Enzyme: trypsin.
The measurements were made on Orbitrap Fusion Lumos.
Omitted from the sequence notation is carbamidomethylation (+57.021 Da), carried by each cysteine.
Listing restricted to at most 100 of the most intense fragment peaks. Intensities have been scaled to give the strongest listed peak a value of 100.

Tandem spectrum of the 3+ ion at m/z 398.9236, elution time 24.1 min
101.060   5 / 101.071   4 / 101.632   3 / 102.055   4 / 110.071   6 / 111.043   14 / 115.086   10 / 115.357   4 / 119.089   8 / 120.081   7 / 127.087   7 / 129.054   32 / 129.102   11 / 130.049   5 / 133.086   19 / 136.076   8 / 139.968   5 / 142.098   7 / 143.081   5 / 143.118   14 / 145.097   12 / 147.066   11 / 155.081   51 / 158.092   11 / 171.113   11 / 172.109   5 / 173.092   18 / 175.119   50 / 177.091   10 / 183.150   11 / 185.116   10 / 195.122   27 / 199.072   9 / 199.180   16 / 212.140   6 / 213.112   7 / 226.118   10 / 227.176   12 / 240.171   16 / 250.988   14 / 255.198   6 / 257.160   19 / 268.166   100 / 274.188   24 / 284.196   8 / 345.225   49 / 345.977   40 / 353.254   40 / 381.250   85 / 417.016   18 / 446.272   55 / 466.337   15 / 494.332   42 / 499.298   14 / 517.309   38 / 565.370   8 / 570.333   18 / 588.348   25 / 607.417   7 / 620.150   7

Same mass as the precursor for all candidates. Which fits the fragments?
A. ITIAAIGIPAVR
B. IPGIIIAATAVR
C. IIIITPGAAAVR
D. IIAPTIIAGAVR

The peptide is IPGIIIAATAVR (B).

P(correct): 0.99
Identified fragments:
- internal AA-CO, 115.086
- internal PG-CO, 127.087
- internal AA, 143.081
- internal GI-CO, 143.118
- internal AT-CO, 145.097
- internal PG, 155.081
- y1-NH3, 158.092
- internal GI, 171.113
- internal AT, 173.092
- y1, 175.119
- a2, 183.150
- internal II-CO, 199.180
- internal II, 227.176
- a3, 240.171
- y2-NH3, 257.160
- b3, 268.166
- y2, 274.188
- internal GII, 284.196
- y3, 345.225
- a4, 353.254
- b4, 381.250
- y4, 446.272
- a5, 466.337
- b5, 494.332
- y5-H2O, 499.298
- y5, 517.309
- internal PGIIIA, 565.370
- y6-H2O, 570.333
- y6, 588.348
- b6, 607.417